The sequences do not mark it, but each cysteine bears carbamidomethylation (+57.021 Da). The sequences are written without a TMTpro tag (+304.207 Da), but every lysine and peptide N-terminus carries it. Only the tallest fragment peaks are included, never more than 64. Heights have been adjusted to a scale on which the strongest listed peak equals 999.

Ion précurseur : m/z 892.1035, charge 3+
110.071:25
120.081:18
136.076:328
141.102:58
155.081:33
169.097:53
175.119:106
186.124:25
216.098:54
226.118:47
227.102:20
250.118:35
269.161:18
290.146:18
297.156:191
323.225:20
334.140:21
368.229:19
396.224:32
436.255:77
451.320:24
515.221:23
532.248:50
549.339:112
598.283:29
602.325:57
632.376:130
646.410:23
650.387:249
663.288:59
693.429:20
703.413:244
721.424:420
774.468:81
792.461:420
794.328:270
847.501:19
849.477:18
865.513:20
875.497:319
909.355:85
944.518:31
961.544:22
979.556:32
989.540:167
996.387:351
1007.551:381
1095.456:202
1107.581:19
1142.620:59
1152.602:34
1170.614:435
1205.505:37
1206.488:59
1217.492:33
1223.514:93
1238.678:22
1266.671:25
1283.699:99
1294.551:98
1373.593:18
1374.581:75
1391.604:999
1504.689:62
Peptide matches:
1. MLTAATNYLPAQVSDMMNQDR	high, 99%
PTMs: only the fixed ones
Precursor mass error: +0.1 ppm
Share of listed intensity explained: 91%
Bonds covered: 18 of 20
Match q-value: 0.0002
Source protein: WD repeat domain, phosphoinositide interacting 1 (Wipi1, A0A8L2Q1U4)
Location: 282-302
Organism: Rattus norvegicus
Order not shown by the fragments: T6-N7, N18-Q19
Ions assigned:
  1391.604 y12
  1170.614 b8
  792.461 b5
  721.424 b4
  1007.551 b7
  996.387 y8
  136.076 imm. Y
  875.497 b6-H2O
  794.328 y6
  650.387 b3
  703.413 b4-H2O
  1095.456 y9
  297.156 internal PAQ
  989.540 b7-H2O
  632.376 b3-H2O
  549.339 b2
  175.119 y1
  1283.699 b9
  1294.551 y11
  1223.514 y10
  909.355 y7
  436.255 b1
  1374.581 y12-NH3
  1504.689 y13
  1206.488 y10-NH3
  663.288 y5
  1142.620 a8
  141.102 internal PA-CO
  216.098 internal TN
  169.097 internal PA
  532.248 y4
  1205.505 y10-H2O
  1152.602 b8-H2O
  979.556 a7
  396.224 internal PAQV
  598.283 internal PAQVSD
  1266.671 b9-NH3
  515.221 y4-NH3
  693.429 a4
  290.146 y2
  1373.593 y12-H2O

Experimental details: Species sampled: Rattus norvegicus. The sample: material: hippocampus; time: aged (70 weeks old at start); tmt mix: ethanol gavage and water gavage rats; fraction: 11. Proteins were cut into peptides with trypsin. What were the spectra measured on? Q Exactive HF.